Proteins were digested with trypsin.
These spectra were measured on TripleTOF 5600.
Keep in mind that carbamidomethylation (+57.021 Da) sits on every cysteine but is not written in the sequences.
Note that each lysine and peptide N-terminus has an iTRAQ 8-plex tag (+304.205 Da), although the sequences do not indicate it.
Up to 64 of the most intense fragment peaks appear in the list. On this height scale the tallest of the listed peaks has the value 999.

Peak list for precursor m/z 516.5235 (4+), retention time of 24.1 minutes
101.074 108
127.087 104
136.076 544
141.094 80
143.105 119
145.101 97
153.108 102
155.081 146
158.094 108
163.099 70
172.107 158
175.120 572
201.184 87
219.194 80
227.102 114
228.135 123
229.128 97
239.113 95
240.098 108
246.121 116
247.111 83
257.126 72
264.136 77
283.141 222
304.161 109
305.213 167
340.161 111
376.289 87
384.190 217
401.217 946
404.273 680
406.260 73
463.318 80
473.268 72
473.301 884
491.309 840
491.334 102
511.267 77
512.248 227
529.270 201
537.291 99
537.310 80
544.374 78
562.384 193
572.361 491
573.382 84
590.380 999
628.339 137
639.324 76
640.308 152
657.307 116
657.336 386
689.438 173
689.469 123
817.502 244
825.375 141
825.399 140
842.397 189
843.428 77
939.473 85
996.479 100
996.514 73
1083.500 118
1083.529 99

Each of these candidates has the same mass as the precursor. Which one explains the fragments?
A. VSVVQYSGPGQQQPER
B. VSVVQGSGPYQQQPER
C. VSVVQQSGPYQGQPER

Candidate A, VSVVQYSGPGQQQPER. The b and y ions that match come to 14 for A, 10 for B and 9 for C.

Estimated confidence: 0.99
Fragment ions:
127.09,internal GP-CO
136.08,Y immonium
155.08,internal GP
158.09,y(1)-NH3
175.12,y(1)
227.10,internal PE
228.14,internal VQ
283.14,internal PGQ
304.16,y(2)
305.21,cleaved tag
340.16,internal GPGQ
376.29,a(1)
384.19,y(3)-NH3
401.22,y(3)
404.27,b(1)
463.32,a(2)
473.30,b(2)-H2O
491.31,b(2)
511.27,y(4)-H2O
512.25,y(4)-NH3
529.27,y(4)
562.38,a(3)
572.36,b(3)-H2O
590.38,b(3)
639.32,y(5)-H2O
640.31,y(5)-NH3
657.34,y(5)
689.44,b(4)
817.50,b(5)
825.38,y(7)-NH3
842.40,y(7)
939.47,y(8)
996.48,y(9)
1083.53,y(10)